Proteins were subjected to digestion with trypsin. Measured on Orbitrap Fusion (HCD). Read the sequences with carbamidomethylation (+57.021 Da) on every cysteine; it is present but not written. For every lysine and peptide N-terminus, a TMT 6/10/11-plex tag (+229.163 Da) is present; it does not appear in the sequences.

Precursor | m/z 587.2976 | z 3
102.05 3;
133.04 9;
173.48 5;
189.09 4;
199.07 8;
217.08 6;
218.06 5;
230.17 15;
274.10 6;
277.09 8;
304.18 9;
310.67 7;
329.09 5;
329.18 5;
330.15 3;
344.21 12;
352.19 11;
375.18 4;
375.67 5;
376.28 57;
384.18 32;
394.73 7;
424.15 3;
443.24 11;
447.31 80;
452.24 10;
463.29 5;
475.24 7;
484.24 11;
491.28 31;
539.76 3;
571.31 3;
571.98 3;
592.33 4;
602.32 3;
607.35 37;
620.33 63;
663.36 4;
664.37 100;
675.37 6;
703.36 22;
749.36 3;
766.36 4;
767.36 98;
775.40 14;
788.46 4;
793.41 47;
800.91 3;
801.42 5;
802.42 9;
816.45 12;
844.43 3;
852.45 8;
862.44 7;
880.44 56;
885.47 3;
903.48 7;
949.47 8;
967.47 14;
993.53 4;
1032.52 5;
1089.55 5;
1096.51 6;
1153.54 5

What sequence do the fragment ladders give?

The precursor is at m/z 587.2976, its charge is 3+, and its neutral mass is 1758.871 Da.

Stepping through the y ions from the C-terminus, beginning from water plus a proton (19.018):
y1 376.28: +357.26 = K(+229.16)
y2 447.31: +71.03 = A
y3 607.35: +160.04 = C(+57.02)
y4 664.37: +57.02 = G
y5 793.41: +129.04 = E
y7 993.53: +200.12 = a mass that would fit L/I + S, or T + V
Whole peptide (MH+) minus the last y ion: 766.35 = an open gap

b series | from N-terminus | start H+ (1.007):
b1 344.21: +343.20 = N with the terminal +229.16
b2 491.28: +147.07 = F
b3 620.33: +129.05 = E
b4 767.36: +147.03 = M(+15.99)
b5 880.44: +113.08 = L/I
b6 967.47: +87.03 = S
b? 1153.54: +186.07 = a mass that would fit W, or A + D, or E + G
Whole peptide (MH+, less water) minus the last b ion: 588.33 = an open gap

The matched peptide is NFEM[+15.9949]LSEGCAK, calculated mass 1758.869 Da. Note that the steps do not separate L from I.

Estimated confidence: 99%
Assignments: y4 (664.37), b4 (767.36), y2 (447.31), b3 (620.33), y1 (376.28), b5 (880.44), y5 (793.41), y3 (607.35), b2 (491.28), b4-CH4SO (703.36), whole tag (230.17), b6 (967.47), y5-H2O (775.40), b5-CH4SO (816.45), b1 (344.21), y3 2+ (304.18), Imm-C(cam) (133.04), int. EM[+15.9949] (277.09), a5 (852.45), b6-H2O (949.47), int. SE-H2O (199.07), b5-H2O (862.44), b6-CH4SO (903.48), int. SE (217.08), int. SEG (274.10), b8-CH4SO (1089.55), a2 (463.29), b8 (1153.54), int. GC (218.06), b7-CH4SO (1032.52), a3 (592.33), int. SE-CO (189.09), y7 (993.53), b4-H2O (749.36), b3-H2O (602.32), int. FEM[+15.9949] (424.15), Imm-E (102.05)